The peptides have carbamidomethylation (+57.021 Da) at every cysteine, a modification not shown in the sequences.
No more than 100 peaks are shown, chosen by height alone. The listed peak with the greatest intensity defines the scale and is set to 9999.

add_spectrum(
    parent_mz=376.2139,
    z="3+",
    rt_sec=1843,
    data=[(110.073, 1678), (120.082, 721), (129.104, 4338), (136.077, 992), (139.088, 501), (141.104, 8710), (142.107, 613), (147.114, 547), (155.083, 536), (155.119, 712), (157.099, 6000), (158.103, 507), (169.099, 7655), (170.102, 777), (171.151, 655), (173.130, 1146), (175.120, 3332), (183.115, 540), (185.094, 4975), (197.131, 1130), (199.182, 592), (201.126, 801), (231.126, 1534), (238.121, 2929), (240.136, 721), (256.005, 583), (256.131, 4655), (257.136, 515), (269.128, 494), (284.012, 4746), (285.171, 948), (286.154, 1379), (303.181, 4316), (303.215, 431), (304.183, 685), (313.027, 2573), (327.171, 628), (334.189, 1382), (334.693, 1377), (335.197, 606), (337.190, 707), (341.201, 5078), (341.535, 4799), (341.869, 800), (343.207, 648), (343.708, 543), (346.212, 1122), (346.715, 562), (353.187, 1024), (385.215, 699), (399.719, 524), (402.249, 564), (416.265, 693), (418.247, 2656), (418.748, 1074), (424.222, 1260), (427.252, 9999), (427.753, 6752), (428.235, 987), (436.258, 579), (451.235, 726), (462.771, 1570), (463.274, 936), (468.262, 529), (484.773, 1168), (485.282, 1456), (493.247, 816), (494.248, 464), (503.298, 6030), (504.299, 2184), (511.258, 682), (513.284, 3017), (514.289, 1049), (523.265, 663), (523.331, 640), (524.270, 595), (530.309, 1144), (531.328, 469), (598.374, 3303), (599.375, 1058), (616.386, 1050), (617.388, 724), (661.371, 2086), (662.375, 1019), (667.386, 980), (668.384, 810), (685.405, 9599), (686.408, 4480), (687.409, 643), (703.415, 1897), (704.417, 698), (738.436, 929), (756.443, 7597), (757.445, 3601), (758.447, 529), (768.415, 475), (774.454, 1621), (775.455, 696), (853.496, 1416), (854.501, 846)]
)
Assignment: SPAPASLSLQR
Probability correct: 0.99
Calculated monoisotopic mass: 1125.6142 Da | Precursor error: +5.0 ppm | Matched intensity: 68% | From protein: Astacin-like metalloendopeptidase (ASTL, Q6HA08) | Species: Homo sapiens | Order taken from the database: S1-P2
Annotated peaks: 427.252 = y8-H2O++ | 685.405 = y6-H2O | 141.104 = int. PA-CO | 169.099 = int. PA | 756.443 = y7-H2O | 427.753 = y8-H2O++ iso1 | 503.298 = y4 | 157.099 = a2 | 185.094 = b2 | 256.131 = b3 | 686.408 = y6-H2O iso1 | 303.181 = y2 | 757.445 = y7-H2O iso1 | 175.120 = y1 | 598.374 = y5-H2O | 238.121 = b3-H2O | 504.299 = y4 iso1 | 703.415 = y6 | 774.454 = y7 | 462.771 = y9-H2O++ | 485.282 = y4-H2O | 853.496 = y8-H2O | 286.154 = y2-NH3 | 424.222 = b5 | 173.130 = int. SL-CO | 599.375 = y5-H2O iso1 | 616.386 = y5 | 353.187 = b4 | 285.171 = y2-H2O | 463.274 = y9-H2O++ iso1 | 854.501 = y8-H2O iso1 | 493.247 = b6-H2O | 201.126 = int. SL | 170.102 = int. PA iso1 | 617.388 = y5 iso1 | 240.136 = int. APA | 337.190 = int. PAPA | 704.417 = y6 iso1 | 775.455 = y7 iso1 | 416.265 = y3 | 304.183 = y2 iso1 | 511.258 = b6 | 343.207 = y6-H2O++ | 687.409 = y6-H2O iso2 | 327.171 = int. APAS | 142.107 = int. PA-CO iso1 | 436.258 = y8++ | 343.708 = y6-H2O++ iso1 | 183.115 = int. SL-H2O | 758.447 = y7-H2O iso2 | 257.136 = b3 iso1 | 158.103 = a2 iso1 | 494.248 = b6-H2O iso1

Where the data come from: Sample: Homo sapiens. Cleaved with trypsin. Fragmentation by HCD.